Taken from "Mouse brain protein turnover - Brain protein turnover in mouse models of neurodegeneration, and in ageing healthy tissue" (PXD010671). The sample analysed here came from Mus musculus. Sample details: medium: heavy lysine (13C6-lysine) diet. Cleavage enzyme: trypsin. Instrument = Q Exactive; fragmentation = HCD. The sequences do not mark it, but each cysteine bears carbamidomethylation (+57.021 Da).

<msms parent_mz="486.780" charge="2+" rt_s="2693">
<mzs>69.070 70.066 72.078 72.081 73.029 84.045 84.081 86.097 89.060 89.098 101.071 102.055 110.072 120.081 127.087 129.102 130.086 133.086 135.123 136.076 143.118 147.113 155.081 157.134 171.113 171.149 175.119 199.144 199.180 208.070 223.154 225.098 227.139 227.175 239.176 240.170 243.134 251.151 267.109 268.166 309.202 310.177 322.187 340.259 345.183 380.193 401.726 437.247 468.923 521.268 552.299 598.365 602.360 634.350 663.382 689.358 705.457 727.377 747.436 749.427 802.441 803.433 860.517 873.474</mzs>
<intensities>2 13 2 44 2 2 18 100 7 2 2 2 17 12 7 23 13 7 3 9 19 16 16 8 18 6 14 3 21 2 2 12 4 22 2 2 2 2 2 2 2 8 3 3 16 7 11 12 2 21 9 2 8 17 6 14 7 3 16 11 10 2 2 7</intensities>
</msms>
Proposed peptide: VALHELYK (0.99)
Modified residues: none | Molecular formula: C46H73N11O12 | Explained intensity: 60% | Bond coverage: 6 of 7 | Observed mass: 971.545 Da
Explained peaks:
ion	m/z
y1+	147.113
y2+	310.177
y4+	552.299
y5+	689.358
y5++	345.183
y6+	802.441
y6++	401.726
y7+	873.474
y7++	437.247
b2+	171.113
b6+	663.382
y1-H2O+	129.102
y1-NH3+	130.086
a2+	143.118
int(LH-CO)	223.154
int(EL)	243.134
int(LH)	251.151
int(HE)	267.109
int(ALH)	322.187
int(LHE)	380.193
immonium V	72.081
immonium E-H2O	84.045
immonium K-NH3	84.081
immonium L/I	86.097
immonium E	102.055
immonium H	110.072
immonium Y	136.076
Probably co-isolated: LLIIGTTSR (2+, m/z 487.31): y1+ 175.119, b2+ 227.175, b3+ 340.259, y5+ 521.268, y6+ 634.350, y7+ 747.436, y8+ 860.517